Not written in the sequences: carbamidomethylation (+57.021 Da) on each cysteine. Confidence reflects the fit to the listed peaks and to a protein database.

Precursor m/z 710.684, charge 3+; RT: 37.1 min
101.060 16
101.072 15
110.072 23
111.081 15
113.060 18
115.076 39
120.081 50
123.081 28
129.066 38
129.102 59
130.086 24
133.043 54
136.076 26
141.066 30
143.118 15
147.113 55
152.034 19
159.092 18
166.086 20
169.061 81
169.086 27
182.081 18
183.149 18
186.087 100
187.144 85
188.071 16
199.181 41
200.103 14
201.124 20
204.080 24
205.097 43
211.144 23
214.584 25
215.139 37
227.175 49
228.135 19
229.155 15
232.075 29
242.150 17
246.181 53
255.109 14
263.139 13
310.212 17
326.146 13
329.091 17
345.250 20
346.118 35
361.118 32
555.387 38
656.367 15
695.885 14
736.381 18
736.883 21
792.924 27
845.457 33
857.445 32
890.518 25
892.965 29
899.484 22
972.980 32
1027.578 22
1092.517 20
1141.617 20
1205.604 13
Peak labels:
ion	m/z
y1	147.113
y2	246.181
y3	345.250
y5	555.387
y8	890.518
y9	1027.578
y10	1141.617
y12++	656.367
y13++	736.381
y14++	792.924
y15++	857.445
y16++	892.965
y17++	972.980
b2	186.087
b3	346.118
y1-H2O	129.102
y1-NH3	130.086
y2-NH3	229.155
b2-NH3	169.061
b3-NH3	329.091
internal PIV	310.212
internal CAE	361.118
Q immonium	101.072
H immonium	110.072
F immonium	120.081
C(cam) immonium	133.043
y13++ iso1	736.883
Match: GQCAELCGINHGFMPIVVK - near certain
Calculated monoisotopic mass: 2129.0220 Da; Explained intensity: 50%; Backbone bonds with an ion: 13 of 18; Order taken from the database: G1-Q2, G8-I9, G12-M14, P15-I16

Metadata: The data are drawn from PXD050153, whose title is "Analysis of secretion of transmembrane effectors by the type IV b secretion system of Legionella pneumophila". organism=Legionella pneumophila. Digestion enzyme: trypsin. Note that the data were acquired on Q Exactive with HCD fragmentation.